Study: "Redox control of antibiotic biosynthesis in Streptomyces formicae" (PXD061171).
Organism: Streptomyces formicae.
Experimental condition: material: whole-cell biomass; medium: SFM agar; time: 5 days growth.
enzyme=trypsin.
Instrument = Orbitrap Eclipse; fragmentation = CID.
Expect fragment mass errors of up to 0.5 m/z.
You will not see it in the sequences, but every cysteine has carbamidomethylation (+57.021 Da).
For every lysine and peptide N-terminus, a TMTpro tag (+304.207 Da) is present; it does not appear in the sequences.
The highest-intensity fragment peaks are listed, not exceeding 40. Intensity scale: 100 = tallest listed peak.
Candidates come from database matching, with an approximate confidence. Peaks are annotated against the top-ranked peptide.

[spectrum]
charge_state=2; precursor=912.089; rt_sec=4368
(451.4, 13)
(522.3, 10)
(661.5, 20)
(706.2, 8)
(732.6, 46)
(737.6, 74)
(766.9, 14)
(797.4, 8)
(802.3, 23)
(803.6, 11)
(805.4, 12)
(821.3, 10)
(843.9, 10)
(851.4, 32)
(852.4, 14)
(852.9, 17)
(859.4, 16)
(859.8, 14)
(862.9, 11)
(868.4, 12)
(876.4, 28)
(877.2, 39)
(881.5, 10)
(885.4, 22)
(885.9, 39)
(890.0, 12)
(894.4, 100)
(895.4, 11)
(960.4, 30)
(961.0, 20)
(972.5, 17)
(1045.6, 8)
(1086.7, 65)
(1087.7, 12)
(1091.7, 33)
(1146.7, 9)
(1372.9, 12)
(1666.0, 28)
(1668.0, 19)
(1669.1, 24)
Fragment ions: 451.4 -> y1; 522.3 -> y2; 732.6 -> y4; 1086.7 -> y7; 737.6 -> b1; 1091.7 -> b4; 1372.9 -> b7; 1087.7 -> y7+i
Top candidate: KPAWPLAK
Conf.: fairly high, 95%
Close rivals: nothing close
Modified residues: only the fixed ones
Elemental formula: C69[13C]21H146N14[15N]6O18
Theoretical neutral mass: 1822.1651 Da
Protein's organism: Streptomyces formicae
Order taken from the database: P2-W4, P5-L6